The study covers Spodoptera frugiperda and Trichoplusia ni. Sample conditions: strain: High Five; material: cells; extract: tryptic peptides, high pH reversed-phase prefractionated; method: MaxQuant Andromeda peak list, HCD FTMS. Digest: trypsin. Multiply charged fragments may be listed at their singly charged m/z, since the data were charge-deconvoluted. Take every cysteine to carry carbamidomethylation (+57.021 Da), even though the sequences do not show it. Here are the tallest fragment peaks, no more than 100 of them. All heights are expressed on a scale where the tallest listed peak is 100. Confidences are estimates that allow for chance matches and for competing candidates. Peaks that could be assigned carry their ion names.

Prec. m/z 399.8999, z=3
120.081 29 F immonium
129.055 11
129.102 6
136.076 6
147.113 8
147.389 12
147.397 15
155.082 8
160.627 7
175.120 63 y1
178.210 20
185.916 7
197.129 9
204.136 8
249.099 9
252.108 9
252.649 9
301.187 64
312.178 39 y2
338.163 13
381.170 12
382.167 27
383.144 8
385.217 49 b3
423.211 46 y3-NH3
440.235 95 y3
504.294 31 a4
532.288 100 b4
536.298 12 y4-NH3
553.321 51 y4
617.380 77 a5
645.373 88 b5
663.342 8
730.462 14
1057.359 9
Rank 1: LRDFLLQHR 0.99
Chemical formula: C54H88N18O13
Bond coverage: 6 of 8
From protein: Syntaxin-18 (LOC113493803, A0A7E5VHE4)
Residues: 57-65
Taxon: Trichoplusia ni
Precursor neutral mass: 1196.678 Da
Order not shown by the fragments: L1-D3